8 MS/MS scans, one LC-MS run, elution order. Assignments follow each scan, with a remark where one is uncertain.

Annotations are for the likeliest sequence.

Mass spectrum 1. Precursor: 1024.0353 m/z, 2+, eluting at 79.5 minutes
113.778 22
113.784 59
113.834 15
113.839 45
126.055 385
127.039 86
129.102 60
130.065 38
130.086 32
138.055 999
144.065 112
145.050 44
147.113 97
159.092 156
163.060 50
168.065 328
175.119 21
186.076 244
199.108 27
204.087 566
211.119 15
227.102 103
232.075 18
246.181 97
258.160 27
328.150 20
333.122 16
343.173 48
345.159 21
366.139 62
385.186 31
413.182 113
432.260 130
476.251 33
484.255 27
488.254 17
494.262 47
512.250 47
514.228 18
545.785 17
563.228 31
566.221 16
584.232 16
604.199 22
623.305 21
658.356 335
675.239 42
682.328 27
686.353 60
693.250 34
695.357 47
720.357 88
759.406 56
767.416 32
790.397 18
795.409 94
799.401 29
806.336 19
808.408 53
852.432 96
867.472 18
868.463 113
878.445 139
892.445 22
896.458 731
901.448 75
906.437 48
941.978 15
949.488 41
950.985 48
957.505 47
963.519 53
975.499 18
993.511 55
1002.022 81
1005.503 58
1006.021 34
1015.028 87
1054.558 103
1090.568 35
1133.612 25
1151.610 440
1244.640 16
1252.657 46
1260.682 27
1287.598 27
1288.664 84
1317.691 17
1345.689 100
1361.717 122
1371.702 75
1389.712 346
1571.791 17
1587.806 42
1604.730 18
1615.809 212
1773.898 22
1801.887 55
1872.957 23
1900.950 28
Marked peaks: {"y1": 147.11, "y2": 246.18, "y3": 432.26, "y5": 658.36, "y6": 759.41, "y8": 957.51, "y9": 1054.56, "y10": 1151.61, "y11": 1252.66, "b3": 343.17, "b7": 682.33, "b8": 795.41, "b9": 896.46, "b10": 993.51, "b11": 1090.57, "b11^2": 545.79, "b13": 1288.66, "b14": 1389.71, "b14^2": 695.36, "b16": 1615.81, "b16^2": 808.41, "b17": 1801.89, "b17^2": 901.45, "b18": 1900.95, "b18^2": 950.99, "y1-H2O": 129.10, "y1-NH3": 130.09, "b2-NH3": 211.12, "b9-H2O": 878.45, "b10-H2O": 975.50, "b10-H2O^2": 488.25, "b14-H2O": 1371.70, "b14-H2O^2": 686.35, "b16-H2O^2": 799.40, "b17-H2O^2": 892.45, "b18-H2O^2": 941.98, "a8": 767.42, "a9": 868.46, "a14": 1361.72, "a16": 1587.81, "a17": 1773.90, "a18": 1872.96, "precursor-H2O^2": 1015.03, "internal TP": 199.11, "internal PE": 227.10, "internal TPE": 328.15, "internal PEW": 413.18, "internal PPPTT": 494.26, "internal PEWV": 512.25, "internal TPEW": 514.23, "internal PPTTPE": 623.31, "imm W": 159.09}
Likeliest peptide: ARDGPNALTPPPTTPEWVK (99%)
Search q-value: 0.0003
Peptide ends: one end was not made by the enzyme

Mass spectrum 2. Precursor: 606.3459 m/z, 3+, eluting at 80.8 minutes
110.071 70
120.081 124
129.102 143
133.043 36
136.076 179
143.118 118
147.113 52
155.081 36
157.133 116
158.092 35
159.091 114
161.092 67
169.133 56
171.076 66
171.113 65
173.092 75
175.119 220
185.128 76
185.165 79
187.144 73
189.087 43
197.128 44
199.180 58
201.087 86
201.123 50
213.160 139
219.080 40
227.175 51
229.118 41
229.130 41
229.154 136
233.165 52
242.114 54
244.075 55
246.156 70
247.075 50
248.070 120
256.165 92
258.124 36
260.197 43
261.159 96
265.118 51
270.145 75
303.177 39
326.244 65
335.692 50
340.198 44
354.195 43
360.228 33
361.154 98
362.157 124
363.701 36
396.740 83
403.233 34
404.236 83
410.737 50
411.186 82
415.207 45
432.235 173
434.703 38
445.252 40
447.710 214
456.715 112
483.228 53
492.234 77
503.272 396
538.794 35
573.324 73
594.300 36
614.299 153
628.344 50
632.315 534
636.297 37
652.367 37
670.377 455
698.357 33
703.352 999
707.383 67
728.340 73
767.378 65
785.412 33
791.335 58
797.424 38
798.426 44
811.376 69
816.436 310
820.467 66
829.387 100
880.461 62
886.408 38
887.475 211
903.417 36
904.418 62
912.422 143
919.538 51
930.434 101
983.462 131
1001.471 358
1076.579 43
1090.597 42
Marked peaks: {"y1": 147.11, "y2": 260.20, "y5": 573.32, "y6": 670.38, "y6^2": 335.69, "b5": 594.30, "b6": 707.38, "b6^2": 354.20, "b7": 820.47, "b7^2": 410.74, "b8": 919.54, "y1-H2O": 129.10, "y6-H2O": 652.37, "imm H": 110.07}
Likeliest peptide: AKHEQILVLDPPTDLK (90%)
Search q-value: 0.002
Species: Bos taurus
Peptide ends: one end was not made by the enzyme

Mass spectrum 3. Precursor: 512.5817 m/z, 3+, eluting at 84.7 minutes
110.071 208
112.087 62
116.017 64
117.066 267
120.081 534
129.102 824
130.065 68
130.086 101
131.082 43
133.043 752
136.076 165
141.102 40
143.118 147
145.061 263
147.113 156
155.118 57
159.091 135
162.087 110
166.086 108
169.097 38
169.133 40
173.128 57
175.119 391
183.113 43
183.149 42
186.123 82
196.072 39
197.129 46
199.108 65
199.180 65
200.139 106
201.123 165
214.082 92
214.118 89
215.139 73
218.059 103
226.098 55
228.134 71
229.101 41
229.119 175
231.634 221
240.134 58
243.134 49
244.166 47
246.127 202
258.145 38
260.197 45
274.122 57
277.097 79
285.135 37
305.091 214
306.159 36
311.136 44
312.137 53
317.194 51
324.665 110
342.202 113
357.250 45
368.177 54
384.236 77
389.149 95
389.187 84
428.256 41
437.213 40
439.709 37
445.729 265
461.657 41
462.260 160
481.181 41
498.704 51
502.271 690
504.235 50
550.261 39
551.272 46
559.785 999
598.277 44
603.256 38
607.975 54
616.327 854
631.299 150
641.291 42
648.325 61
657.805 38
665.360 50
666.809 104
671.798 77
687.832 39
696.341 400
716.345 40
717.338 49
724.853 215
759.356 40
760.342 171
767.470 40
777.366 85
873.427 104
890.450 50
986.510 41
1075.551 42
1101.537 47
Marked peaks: {"y1": 175.12, "y3": 462.26, "y3^2": 231.63, "y5": 648.33, "y5^2": 324.67, "y6": 777.37, "y6^2": 389.19, "y7": 890.45, "y7^2": 445.73, "y8^2": 502.27, "y9^2": 559.79, "y10^2": 616.33, "y11^2": 696.34, "y12^2": 724.85, "b2": 145.06, "b3": 305.09, "y5-NH3": 631.30, "y6-NH3": 760.34, "y7-NH3": 873.43, "y7-NH3^2": 437.21, "y8-NH3": 986.51, "y9-NH3": 1101.54, "y9-NH3^2": 551.27, "y11-NH3^2": 687.83, "y12-NH3^2": 716.35, "a2": 117.07, "a3": 277.10, "internal LD-CO": 201.12, "internal LE-CO": 215.14, "internal GC(cam)": 218.06, "internal LD": 229.12, "internal LE": 243.13, "internal C(cam)L-CO": 246.13, "internal C(cam)L": 274.12, "internal LDL": 342.20, "internal C(cam)LD": 389.15, "imm R-NH3": 112.09, "imm C(cam)": 133.04}
Likeliest peptide: SGC(cam)LDLLEADMRR (99%)
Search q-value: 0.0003
Species: Bos taurus
Peptide ends: one end was not made by the enzyme

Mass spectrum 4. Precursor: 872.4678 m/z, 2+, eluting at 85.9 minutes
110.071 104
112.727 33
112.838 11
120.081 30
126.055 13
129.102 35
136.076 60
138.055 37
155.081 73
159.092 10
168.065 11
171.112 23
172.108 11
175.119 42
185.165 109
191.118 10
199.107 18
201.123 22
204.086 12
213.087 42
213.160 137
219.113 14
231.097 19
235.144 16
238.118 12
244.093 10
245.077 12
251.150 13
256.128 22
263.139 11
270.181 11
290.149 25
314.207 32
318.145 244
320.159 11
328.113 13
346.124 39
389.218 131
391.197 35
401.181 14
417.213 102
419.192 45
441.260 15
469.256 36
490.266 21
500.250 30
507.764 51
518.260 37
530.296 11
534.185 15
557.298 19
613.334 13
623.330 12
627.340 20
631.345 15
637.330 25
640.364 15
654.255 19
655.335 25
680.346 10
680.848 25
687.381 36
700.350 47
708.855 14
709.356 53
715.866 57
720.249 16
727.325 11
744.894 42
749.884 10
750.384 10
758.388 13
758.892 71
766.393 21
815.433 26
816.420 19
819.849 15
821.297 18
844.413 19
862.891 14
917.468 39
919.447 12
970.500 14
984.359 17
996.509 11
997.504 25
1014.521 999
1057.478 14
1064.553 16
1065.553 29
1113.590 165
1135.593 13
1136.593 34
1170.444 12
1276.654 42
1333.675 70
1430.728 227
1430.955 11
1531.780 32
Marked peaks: {"y1": 175.12, "y5": 687.38, "y6": 816.42, "y7": 917.47, "y8": 1014.52, "y8^2": 507.76, "y9": 1113.59, "y9^2": 557.30, "y10": 1276.65, "y11": 1333.68, "y12": 1430.73, "y12^2": 715.87, "y13": 1531.78, "y13^2": 766.39, "b2": 213.16, "b3": 314.21, "b6": 631.35, "y8-H2O": 996.51, "y8-NH3": 997.50, "b6-H2O": 613.33, "a2": 185.17, "internal PG": 155.08, "internal TP-CO": 171.11, "internal TP": 199.11, "internal VT": 201.12, "internal TE-H2O": 213.09, "internal TE": 231.10, "internal YV-CO": 235.14, "internal TPG-H2O": 238.12, "internal TPG": 256.13, "internal YV": 263.14, "internal PGY": 318.15, "internal GYV": 320.16, "internal PGYV": 417.21, "internal TPGY": 419.19, "internal PTEQD(cam)V": 727.33, "imm Y": 136.08}
Likeliest peptide: LVTPGYVPTEQD(cam)VLR (65%)

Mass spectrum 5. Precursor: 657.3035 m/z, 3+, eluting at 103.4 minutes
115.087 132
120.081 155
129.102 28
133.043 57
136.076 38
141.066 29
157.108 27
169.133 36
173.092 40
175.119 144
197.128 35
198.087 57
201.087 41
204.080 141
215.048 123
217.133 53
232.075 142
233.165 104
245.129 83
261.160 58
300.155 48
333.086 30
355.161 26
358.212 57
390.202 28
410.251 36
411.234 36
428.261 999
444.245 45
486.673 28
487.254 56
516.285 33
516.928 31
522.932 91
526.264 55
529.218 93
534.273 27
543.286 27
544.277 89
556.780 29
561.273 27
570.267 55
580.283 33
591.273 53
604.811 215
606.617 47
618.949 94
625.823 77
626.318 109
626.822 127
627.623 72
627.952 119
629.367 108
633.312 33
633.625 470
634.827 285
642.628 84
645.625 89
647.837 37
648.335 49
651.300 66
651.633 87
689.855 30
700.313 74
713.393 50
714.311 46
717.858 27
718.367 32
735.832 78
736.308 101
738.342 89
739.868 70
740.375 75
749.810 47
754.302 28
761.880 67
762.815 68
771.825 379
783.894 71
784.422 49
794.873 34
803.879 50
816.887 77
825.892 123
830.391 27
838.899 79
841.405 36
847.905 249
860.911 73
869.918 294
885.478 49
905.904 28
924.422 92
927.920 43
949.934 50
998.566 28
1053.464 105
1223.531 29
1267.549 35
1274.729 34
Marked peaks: no assignments
Likeliest peptide: no peptide assigned

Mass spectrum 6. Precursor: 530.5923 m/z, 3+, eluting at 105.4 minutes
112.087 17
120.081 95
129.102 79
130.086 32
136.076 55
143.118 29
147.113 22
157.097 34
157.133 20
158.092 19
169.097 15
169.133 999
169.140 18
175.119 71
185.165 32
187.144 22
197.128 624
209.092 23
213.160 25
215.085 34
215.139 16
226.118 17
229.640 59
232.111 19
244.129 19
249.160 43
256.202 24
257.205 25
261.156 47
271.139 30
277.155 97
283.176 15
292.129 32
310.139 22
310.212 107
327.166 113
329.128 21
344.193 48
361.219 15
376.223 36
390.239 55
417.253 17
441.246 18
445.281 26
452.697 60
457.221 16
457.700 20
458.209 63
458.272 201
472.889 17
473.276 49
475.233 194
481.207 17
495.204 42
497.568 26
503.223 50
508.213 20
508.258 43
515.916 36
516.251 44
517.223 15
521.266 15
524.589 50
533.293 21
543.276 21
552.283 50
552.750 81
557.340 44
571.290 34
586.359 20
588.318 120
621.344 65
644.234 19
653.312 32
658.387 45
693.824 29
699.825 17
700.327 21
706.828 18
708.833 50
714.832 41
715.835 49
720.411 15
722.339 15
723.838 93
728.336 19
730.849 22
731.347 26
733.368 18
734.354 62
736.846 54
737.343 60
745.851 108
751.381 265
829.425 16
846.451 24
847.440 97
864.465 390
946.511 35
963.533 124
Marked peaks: {"y1": 175.12, "y3": 361.22, "y4": 458.27, "y4^2": 229.64, "y5": 557.34, "y6": 658.39, "y11^2": 653.31, "y13^2": 745.85, "y13^3": 497.57, "b2": 157.10, "y1-NH3": 158.09, "y3-NH3": 344.19, "y4-NH3": 441.25, "y12-NH3^2": 708.83, "y13-H2O^2": 736.85, "y13-NH3^2": 737.34, "a2": 129.10, "precursor-H2O^3": 524.59, "imm R-NH3": 112.09, "imm F": 120.08}
Likeliest peptide: VGQSDFFLTVPVSR with a calcium ion in place of two protons (+37.947 Da) (unlocalised) (90%)
Species: Bos taurus

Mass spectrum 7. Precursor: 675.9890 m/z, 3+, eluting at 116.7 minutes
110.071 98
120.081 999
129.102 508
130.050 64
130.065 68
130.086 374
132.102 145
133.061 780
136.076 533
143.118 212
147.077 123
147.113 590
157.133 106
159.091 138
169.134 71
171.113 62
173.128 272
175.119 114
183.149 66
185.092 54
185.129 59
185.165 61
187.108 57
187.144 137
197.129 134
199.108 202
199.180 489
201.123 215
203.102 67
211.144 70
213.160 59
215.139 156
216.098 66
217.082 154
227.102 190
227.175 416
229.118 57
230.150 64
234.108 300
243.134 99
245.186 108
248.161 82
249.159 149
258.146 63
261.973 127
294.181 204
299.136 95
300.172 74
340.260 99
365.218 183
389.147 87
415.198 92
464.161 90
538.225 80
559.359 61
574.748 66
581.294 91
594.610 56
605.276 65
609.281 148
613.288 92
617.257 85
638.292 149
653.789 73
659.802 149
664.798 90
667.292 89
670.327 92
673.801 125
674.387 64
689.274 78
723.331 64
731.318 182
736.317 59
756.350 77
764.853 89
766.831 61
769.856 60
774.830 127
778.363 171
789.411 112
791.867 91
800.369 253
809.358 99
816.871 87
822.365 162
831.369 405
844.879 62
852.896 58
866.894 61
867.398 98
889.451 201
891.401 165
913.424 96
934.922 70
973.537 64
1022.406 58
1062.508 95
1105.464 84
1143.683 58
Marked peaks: {"y1": 147.11, "y2": 294.18, "y3": 365.22, "y5": 581.29, "y14^2": 800.37, "y16^2": 913.42, "y16^3": 609.28, "y17^3": 638.29, "b2": 201.12, "y1-H2O": 129.10, "y1-NH3": 130.09, "a2": 173.13, "imm F": 120.08, "imm W": 159.09}
Likeliest peptide: LSPEPWTPETGLVTDAFK plus a calcium ion in place of two protons (+37.947 Da), site not determined (40%)

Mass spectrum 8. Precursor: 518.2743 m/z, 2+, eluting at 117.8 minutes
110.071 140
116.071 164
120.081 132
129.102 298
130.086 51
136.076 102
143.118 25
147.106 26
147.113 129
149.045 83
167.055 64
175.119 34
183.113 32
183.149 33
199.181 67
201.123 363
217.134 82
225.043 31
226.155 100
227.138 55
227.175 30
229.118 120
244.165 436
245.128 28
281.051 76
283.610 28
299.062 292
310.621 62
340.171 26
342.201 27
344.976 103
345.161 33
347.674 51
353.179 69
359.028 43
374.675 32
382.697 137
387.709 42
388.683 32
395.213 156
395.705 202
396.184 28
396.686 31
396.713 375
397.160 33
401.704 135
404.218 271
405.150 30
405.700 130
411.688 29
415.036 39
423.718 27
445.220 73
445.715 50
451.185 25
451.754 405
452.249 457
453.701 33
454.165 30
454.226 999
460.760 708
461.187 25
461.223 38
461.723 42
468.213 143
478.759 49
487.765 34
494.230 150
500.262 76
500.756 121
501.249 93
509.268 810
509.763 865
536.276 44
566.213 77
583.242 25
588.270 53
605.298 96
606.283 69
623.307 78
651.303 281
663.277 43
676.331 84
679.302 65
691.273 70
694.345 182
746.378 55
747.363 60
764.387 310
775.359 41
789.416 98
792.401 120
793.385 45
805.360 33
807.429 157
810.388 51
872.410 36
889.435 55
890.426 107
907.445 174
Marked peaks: {"y1": 147.11, "y2": 244.17, "y5": 623.31, "y6": 694.35, "y6^2": 347.67, "y7": 807.43, "y7^2": 404.22, "y8^2": 460.76, "b2": 229.12, "b3": 342.20, "b5": 566.21, "b6": 679.30, "b8": 889.44, "y1-H2O": 129.10, "y1-NH3": 130.09, "y2-H2O": 226.16, "y2-NH3": 227.14, "y5-H2O": 605.30, "y5-NH3": 606.28, "y6-H2O": 676.33, "y7-H2O": 789.42, "y7-H2O^2": 395.21, "y7-NH3^2": 395.71, "y8-H2O^2": 451.75, "y8-NH3^2": 452.25, "a2": 201.12, "a6": 651.30, "precursor-H2O^2": 509.27, "precursor-NH3^2": 509.76, "internal IL-CO": 199.18, "internal IL": 227.18, "internal ILAD(ca)": 451.19}
Likeliest peptide: DILADLIPK + a calcium ion in place of two protons (+37.947 Da) (site open) (90%)
Species: Bos taurus

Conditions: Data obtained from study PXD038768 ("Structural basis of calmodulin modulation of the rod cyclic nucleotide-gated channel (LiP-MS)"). The sample is from Bos taurus. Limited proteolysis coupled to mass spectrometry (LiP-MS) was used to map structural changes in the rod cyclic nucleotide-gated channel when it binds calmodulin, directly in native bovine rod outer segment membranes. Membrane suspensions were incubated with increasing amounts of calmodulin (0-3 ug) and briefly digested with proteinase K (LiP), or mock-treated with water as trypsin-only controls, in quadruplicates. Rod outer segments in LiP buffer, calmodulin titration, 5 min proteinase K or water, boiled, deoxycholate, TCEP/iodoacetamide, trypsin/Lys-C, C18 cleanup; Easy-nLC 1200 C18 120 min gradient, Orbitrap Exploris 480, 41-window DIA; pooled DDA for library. Conditions of this sample: material: rod outer segment membranes. Cleavage enzyme: trypsin. The measurements used Orbitrap Exploris 480 as the mass spectrometer and HCD for fragmentation.